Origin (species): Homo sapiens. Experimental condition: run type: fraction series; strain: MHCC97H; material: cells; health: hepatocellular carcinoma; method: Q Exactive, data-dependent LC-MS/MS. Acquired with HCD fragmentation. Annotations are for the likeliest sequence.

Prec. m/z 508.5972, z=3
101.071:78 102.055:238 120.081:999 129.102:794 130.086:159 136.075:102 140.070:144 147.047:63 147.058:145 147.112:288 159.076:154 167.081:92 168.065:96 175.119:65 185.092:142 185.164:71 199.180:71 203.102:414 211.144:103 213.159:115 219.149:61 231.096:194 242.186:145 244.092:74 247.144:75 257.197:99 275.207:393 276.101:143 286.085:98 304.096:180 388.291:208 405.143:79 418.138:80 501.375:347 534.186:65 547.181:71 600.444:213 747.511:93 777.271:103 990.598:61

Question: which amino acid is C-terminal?
Residue: lysine (K).

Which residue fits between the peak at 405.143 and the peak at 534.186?
The separation is 129.043, consistent with glutamate (E) at residue mass 129.043.

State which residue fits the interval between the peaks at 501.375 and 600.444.
The match is valine (V): gap 99.069, residue mass 99.068.

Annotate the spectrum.
147.112 [y1], 275.207 [y2], 388.291 [y3], 501.375 [y4], 600.444 [y5], 747.511 [y6], 990.598 [y8], 405.143 [b3], 534.186 [b4], 777.271 [b6], 129.102 [y1-H2O], 130.086 [y1-NH3], 257.197 [y2-H2O], 185.164 [int. VL-CO], 213.159 [int. VL], 219.149 [int. FV-CO], 242.186 [int. IK], 244.092 [int. EN], 247.144 [int. FV], 102.055 [Imm-E], 120.081 [Imm-F]

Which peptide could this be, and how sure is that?
[+43.0058]-TEMENEFVLIKK (confidence 99%)

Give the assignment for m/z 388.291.
It is y3 at m/z 388.291: the last 3 residues (IKK), charge 1+.

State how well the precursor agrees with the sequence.
theoretical_mz=508.5973; error=-0.2 ppm.